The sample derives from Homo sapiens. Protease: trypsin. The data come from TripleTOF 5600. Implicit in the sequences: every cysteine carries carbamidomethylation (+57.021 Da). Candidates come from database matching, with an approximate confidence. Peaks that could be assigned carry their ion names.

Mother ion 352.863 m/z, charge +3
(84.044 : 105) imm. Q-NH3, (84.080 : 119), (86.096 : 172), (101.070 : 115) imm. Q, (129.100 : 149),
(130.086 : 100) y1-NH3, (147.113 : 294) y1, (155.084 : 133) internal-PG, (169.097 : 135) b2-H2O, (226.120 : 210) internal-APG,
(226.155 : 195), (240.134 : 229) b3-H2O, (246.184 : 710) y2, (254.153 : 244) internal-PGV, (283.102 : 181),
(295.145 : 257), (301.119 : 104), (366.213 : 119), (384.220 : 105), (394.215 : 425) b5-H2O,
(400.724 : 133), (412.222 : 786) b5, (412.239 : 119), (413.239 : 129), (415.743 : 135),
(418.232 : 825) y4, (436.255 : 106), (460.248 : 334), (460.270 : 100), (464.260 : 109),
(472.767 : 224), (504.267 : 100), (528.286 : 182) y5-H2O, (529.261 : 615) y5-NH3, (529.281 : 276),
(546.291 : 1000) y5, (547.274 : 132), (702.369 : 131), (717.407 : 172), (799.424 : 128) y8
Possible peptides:
1) VSAPGVQGDVK, probability 0.99
Calculated mass: 1055.5611 Da
Matched intensity: 63%
Bond coverage: 6 of 10
Species: Homo sapiens
Order taken from the database: V1-A3, P4-G5, G8-D9